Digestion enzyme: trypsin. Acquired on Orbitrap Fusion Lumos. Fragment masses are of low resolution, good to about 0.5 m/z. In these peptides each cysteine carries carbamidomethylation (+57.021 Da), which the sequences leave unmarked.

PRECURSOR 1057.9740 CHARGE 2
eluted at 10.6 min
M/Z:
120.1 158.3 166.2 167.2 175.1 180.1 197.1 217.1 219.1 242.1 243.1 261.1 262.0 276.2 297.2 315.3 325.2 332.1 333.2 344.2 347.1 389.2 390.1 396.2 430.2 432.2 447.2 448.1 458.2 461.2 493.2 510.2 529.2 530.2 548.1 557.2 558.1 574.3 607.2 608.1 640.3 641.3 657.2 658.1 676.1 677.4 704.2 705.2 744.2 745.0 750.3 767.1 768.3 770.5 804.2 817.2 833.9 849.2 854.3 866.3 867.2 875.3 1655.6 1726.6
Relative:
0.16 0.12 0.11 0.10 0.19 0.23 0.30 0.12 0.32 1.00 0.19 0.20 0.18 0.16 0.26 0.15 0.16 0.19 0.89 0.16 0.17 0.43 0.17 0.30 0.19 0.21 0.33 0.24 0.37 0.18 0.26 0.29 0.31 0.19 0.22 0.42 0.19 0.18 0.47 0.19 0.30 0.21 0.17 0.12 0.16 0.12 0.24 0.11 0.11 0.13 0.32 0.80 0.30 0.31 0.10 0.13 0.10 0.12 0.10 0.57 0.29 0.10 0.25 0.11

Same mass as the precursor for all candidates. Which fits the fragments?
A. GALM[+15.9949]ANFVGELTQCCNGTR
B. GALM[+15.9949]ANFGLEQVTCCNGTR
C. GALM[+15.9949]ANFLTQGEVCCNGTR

Option C: GALM[+15.9949]ANFLTQGEVCCNGTR.

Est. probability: 99%
Peak labels: 175.1 [y1]; 276.2 [y2]; 333.2 [y3]; 447.2 [y4]; 607.2 [y5]; 767.1 [y6]; 866.3 [y7]; 1655.6 [y14]; 1726.6 [y15]; 242.1 [b3]; 389.2 [b4]; 574.3 [b6]; 430.2 [y4-NH3]; 849.2 [y7-NH3]; 557.2 [b6-NH3]; 704.2 [b7-NH3]; 817.2 [b8-NH3]; 432.2 [a5]; 120.1 [imm(F)]; 558.1 [b6-NH3 13C]; 608.1 [y5 13C]; 705.2 [b7-NH3 13C]; 768.3 [y6 13C]; 867.2 [y7 13C]